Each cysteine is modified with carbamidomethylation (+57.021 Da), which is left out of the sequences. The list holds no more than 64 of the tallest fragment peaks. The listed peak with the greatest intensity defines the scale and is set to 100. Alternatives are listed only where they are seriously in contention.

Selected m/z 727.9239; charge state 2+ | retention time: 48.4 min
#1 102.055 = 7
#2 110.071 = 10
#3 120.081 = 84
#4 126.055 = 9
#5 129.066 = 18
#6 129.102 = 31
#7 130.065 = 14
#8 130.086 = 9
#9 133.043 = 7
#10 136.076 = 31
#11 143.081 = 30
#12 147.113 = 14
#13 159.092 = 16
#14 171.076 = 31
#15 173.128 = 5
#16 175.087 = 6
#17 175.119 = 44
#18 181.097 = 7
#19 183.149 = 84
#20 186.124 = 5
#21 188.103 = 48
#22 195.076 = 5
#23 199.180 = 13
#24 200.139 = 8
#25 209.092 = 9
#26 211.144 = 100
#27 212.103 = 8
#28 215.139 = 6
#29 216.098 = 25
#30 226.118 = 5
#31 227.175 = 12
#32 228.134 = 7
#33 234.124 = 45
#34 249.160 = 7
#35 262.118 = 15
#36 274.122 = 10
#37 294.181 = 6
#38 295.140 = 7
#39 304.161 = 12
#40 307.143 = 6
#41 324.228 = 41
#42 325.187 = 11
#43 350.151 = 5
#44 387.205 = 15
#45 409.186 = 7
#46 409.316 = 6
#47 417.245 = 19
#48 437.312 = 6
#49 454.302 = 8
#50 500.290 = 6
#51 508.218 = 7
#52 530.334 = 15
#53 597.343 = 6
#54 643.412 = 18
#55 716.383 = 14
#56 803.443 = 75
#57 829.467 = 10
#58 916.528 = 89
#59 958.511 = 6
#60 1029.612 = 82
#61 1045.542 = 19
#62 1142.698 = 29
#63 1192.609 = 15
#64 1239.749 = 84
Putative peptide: NTPLLLCLLIER
Confidence: 99%
Modifications: only the fixed ones
Calculated monoisotopic mass: 1453.8327 Da
Error: +0.4 ppm
Intensity explained: 45%
Source protein: Mediator of RNA polymerase II transcription subunit 14 (PF3D7_0709300, Q8IBZ6)
Species: Plasmodium falciparum
Order taken from the database: N1-T2
Labelled peaks:
102.055  immonium E
133.043  immonium C(cam)
175.119  y1
188.103  a2
216.098  b2
295.140  b3-H2O
304.161  y2
324.228  internal-PLL
387.205  internal-LLC
417.245  y3
437.312  internal-PLLL
500.290  internal-LLLC
530.334  y4
597.343  internal-PLLLC
643.412  y5
803.443  y6
916.528  y7
1029.612  y8
1142.698  y9
1239.749  y10
Probable second peptide in the scan: NFFSELWQNIR/2 at m/z 727.36, with b2 262.118, b3 409.186, y5 716.383, y6 829.467, y7 958.511, y8 1045.542, y9 1192.609

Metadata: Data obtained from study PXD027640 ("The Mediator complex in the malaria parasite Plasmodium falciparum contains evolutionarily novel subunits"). The biological source of the sample is Plasmodium falciparum 3D7. Experimental condition: strain: 3D7; genotype: PfMed31 HA-tagged; treatment: bait: PfMed31-HA. Proteins were digested with trypsin. Run on Q Exactive.